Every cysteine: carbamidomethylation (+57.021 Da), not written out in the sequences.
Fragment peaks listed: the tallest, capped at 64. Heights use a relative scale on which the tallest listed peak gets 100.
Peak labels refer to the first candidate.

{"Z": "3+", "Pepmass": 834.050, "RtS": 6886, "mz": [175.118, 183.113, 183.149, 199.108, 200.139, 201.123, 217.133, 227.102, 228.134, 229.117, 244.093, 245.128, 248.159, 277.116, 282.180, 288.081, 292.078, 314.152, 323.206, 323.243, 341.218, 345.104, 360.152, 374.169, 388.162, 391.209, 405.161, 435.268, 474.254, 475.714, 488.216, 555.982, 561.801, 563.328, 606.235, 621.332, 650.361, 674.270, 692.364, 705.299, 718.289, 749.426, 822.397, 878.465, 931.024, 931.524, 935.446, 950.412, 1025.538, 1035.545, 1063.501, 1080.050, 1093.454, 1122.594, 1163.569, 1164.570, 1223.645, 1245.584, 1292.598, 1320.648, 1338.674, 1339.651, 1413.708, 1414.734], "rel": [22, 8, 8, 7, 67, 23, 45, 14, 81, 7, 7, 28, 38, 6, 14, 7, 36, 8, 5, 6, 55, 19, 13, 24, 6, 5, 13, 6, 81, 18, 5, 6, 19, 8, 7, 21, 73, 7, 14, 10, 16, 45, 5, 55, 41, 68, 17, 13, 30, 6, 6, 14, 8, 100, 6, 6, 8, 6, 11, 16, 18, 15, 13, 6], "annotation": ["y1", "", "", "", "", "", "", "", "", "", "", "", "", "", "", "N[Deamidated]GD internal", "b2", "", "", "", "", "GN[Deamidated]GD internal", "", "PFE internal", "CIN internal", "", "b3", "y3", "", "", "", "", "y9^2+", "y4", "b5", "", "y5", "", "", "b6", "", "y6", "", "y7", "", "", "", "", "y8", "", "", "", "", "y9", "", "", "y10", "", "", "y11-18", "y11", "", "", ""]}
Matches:
- MCINSVGN[Deamidated]GDIDTPFEVSQFLR 0.95
Elemental formula: C107H166N28O37S2; Matched intensity: 38%; Cleavages seen: 14 of 21; Source protein: Translin-associated protein X (TSNAX, Q99598); Location: 201-222; Species: Homo sapiens; Order not fixed by the main ion series: M1-C2, N4-S5, G7-I11, F20-L21

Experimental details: The sample was prepared from Homo sapiens. Experimental condition: material: cultured cells; fraction: HILIC fraction 10. Peptides were produced with trypsin as the protease. Fragmentation | HCD.